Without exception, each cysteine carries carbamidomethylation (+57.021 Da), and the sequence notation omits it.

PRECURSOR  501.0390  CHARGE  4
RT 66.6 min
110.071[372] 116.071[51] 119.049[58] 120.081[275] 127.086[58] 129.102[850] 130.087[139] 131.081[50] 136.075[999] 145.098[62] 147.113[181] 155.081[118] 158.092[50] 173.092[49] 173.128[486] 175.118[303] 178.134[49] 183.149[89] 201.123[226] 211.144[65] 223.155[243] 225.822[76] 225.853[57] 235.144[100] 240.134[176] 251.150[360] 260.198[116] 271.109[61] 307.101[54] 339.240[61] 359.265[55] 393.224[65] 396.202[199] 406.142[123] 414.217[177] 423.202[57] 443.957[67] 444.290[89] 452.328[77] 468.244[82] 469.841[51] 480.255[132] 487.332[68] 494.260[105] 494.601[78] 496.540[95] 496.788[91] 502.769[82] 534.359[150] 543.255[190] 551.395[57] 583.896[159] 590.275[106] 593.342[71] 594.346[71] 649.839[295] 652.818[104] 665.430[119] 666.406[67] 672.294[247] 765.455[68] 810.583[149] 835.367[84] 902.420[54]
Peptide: HLYEEYVEKPLKLVLK
How sure: 99%
Mods: none; Elemental formula: C96H153N21O25; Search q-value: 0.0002; Protein: Bromodomain-containing protein 7 (BRD7, Q9NPI1); Observed mass: 2000.127 Da; Order not fixed by the main ion series: H1-L2, P10-L13
Peaks accounted for:
* 147.113 = y1
* 260.198 = y2
* 359.265 = y3
* 810.583 = y7
* 469.841 = y8(2+)
* 534.359 = y9(2+)
* 583.896 = y10(2+)
* 665.430 = y11(2+)
* 443.957 = y11(3+)
* 251.150 = b2
* 414.217 = b3
* 543.255 = b4
* 672.294 = b5
* 835.367 = b6
* 129.102 = y1-18
* 130.087 = y1-17
* 396.202 = b3-18
* 223.155 = a2
* 496.540 = precursor-18(4+)
* 496.788 = precursor-17(4+)
* 183.149 = int PL-28
* 211.144 = int PL
* 339.240 = int KPL
* 551.395 = int PLKLV
* 110.071 = imm H
* 136.075 = imm Y
* 444.290 = y11(3+) iso1

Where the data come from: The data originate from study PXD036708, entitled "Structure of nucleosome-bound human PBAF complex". Species of origin: Homo sapiens. Recorded for this sample: strain: Expi293F; material: purified recombinant PBAF complex bound to acetylated nucleosome; treatment: DSS cross-linking with ADP-BeF3. Cleavage enzyme: trypsin. The mass spectrometer used was Q Exactive, with HCD as the fragmentation method.